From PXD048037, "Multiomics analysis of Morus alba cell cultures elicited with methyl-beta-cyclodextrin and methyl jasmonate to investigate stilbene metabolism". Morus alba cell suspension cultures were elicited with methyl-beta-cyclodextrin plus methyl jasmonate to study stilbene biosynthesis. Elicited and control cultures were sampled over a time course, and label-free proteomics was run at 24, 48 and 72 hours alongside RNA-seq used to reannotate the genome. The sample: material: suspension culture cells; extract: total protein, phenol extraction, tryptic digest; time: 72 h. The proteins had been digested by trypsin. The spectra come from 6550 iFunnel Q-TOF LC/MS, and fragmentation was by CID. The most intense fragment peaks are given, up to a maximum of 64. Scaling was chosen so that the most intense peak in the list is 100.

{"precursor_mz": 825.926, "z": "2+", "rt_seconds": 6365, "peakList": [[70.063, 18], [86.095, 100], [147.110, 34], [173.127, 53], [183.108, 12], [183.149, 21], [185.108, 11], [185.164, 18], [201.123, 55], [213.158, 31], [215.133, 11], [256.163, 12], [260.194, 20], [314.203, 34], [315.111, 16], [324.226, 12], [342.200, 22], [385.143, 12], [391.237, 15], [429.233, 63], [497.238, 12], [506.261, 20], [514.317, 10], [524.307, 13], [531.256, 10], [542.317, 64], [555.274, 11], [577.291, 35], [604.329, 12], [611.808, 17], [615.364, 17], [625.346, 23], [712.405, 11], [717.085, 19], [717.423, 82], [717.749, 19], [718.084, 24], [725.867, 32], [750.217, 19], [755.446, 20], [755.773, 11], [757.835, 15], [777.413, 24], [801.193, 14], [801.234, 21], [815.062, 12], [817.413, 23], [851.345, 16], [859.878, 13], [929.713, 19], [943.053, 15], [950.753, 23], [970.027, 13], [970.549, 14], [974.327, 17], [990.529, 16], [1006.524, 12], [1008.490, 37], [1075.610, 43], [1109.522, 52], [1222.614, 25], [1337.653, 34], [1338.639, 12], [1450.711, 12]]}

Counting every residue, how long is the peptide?
It contains 15 residues.

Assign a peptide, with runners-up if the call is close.
SLLDLTCQTVADMIK (confidence 99%)

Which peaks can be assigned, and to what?
86.10 [immonium L/I] | 173.13 [a2] | 201.12 [b2] | 260.19 [y2] | 314.20 [b3] | 342.20 [int. LLD] | 391.24 [y3] | 429.23 [b4] | 506.26 [y4] | 524.31 [b5-H2O] | 542.32 [b5] | 555.27 [y10++] | 577.29 [y5] | 611.81 [y11++] | 625.35 [b6-H2O] | 725.87 [y13++] | 777.41 [y7] | 817.41 [precursor-NH3++] | 1008.49 [y9] | 1109.52 [y10] | 1222.61 [y11] | 1337.65 [y12] | 1450.71 [y13]

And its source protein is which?
SKP1-like protein (L484_008376, W9RXC8, Morus notabilis), residues 113 to 127 (not unique: other genes encoding it, 1).

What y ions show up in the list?
y2, y3, y4, y5, y7, y9, y10, y11, y12 and y13.